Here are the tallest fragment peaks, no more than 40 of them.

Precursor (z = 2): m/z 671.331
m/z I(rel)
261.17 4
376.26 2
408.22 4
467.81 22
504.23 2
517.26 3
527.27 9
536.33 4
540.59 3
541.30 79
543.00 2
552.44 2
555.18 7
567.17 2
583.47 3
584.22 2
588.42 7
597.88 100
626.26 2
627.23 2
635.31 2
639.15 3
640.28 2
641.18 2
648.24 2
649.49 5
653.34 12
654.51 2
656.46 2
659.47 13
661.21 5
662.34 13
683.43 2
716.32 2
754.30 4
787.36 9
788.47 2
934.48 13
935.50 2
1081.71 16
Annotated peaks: {"y2": 261.17, "y3": 408.22, "y4": 555.18, "y7": 754.30, "b3": 517.26, "b4": 588.42, "b5": 659.47, "b7": 787.36, "b8": 934.48, "b9": 1081.71, "precursor-H2O++": 662.34, "b7 isotope": 788.47, "b8 isotope": 935.50}
Sequences that fit:
1. (+229.16)-GTEAAGAM(+15.99)FLE, confident
Modifications: a TMT 6/10/11-plex tag on the N-terminus and oxidation on M8
Formula: C55[13C]4H93N12[15N]O20S
Protein: Alpha-1-antitrypsin (SERPINA1, P01009)
Protein positions: 368-378
Protein's organism: Homo sapiens
Termini: one end was not made by the enzyme
Residues the ladder does not order: G1-E3, G6-A7, L10-E11

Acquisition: The sample is from Homo sapiens. Sample conditions: material: bronchoalveolar lavage fluid supernatant; mixed groups: active TB pretreatment and end of treatment in one TMT set; extract: albumin and IgG depleted, C18 StageTip fractionated peptides; fraction: fraction 1. Cleavage enzyme: trypsin. Instrument: Orbitrap Fusion Lumos (fragmentation by CID). Fragment m/z values are accurate only to about 0.5.